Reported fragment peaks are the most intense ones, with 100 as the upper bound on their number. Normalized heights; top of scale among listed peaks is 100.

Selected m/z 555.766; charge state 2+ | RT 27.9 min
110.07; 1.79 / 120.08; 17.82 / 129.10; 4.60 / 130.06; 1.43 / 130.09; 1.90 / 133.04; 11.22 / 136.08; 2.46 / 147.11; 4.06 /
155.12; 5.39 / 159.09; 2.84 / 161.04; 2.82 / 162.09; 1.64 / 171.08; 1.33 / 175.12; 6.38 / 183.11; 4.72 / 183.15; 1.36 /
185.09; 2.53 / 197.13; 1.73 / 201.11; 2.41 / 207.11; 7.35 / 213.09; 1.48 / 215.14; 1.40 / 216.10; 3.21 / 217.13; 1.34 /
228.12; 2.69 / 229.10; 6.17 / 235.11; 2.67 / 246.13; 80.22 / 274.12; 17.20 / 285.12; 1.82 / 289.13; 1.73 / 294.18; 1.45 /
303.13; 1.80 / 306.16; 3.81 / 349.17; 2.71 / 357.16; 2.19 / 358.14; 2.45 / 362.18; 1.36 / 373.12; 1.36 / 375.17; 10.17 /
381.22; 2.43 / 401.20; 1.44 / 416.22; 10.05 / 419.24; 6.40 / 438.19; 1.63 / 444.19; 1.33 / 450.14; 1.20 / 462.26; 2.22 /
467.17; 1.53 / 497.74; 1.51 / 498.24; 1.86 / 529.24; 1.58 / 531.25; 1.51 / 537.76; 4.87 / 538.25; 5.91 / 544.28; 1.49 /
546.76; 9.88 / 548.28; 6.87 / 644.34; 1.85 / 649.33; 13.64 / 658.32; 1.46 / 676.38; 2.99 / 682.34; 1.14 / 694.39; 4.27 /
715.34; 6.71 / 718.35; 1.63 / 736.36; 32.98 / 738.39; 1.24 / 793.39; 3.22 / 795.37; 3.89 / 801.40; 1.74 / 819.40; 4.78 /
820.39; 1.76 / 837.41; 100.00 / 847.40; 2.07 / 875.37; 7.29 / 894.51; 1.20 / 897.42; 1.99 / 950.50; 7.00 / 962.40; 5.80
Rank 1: C(+57.02)LTSTEIMR, confident
Theoretical neutral mass: 1109.5209 Da | Bonds covered: 8 of 8 | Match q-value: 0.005 | Measured neutral mass: 1109.517 Da | Residues the ladder does not order: none
Ions assigned: 133.04 = a1; 175.12 = y1; 197.13 = internal-LT-H2O; 215.14 = internal-LT; 246.13 = a2; 274.12 = b2; 289.13 = y2-NH3; 306.16 = y2; 357.16 = b3-H2O; 375.17 = b3; 419.24 = y3; 444.19 = b4-H2O; 531.25 = y4-NH3; 546.76 = p-H2O(2+); 548.28 = y4; 649.33 = y5; 718.35 = y6-H2O; 736.36 = y6; 819.40 = y7-H2O; 820.39 = y7-NH3; 837.41 = y7; 950.50 = y8
Apparently also in the isolation window: DPC(+57.02)FQISDK/2 at m/z 555.25, with 147.11 = y1; 213.09 = b2; 349.17 = y3; 373.12 = b3; 462.26 = y4; 897.42 = y7

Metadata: The sample: run type: standard; material: synthetic tryptic peptide pool. Mass spectrometer: Orbitrap Fusion ETD. Fragmentation method: HCD. No biological sample was used; the peptides were synthesised.